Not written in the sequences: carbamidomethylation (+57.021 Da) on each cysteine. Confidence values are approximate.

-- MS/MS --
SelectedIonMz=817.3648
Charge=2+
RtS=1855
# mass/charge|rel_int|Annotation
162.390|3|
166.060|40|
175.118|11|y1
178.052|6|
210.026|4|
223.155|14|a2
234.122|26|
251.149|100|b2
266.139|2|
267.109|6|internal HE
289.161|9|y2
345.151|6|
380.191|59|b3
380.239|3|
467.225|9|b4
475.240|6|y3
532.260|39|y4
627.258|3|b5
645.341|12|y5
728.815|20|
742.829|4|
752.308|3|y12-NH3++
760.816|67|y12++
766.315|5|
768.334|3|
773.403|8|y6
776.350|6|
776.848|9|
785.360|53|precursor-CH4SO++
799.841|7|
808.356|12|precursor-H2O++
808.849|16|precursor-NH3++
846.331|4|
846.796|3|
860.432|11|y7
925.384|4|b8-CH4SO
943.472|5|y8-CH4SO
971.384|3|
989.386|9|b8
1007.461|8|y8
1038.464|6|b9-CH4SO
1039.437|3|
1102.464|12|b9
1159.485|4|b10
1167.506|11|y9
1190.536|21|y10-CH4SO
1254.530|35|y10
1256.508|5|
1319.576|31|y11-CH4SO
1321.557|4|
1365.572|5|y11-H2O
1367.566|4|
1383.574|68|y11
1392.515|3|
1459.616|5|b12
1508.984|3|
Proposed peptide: IHESCM(+15.99)SQIGWNR (prob. 0.99)
PTMs: oxidation on M6 | Molecular formula: C67H104N22O22S2 | Mass error: +0.8 ppm | Backbone bonds with an ion: 12 of 12 | Source protein: Glucose-6-phosphate 1-dehydrogenase (G6PD, P11413) | Position in protein: 154-166 | Protein's organism: Homo sapiens | Observed mass: 1632.715 Da | Stretches of unproven order: none

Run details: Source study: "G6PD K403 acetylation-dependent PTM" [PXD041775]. Sample: Homo sapiens. Conditions of this sample: strain: HEK293T; material: immunoprecipitated Flag-tagged G6PD (gel band); extract: anti-Flag immunoprecipitation, in-gel tryptic digest. For digestion, trypsin was used. Peptides were fragmented with HCD and the spectra were recorded on Q Exactive.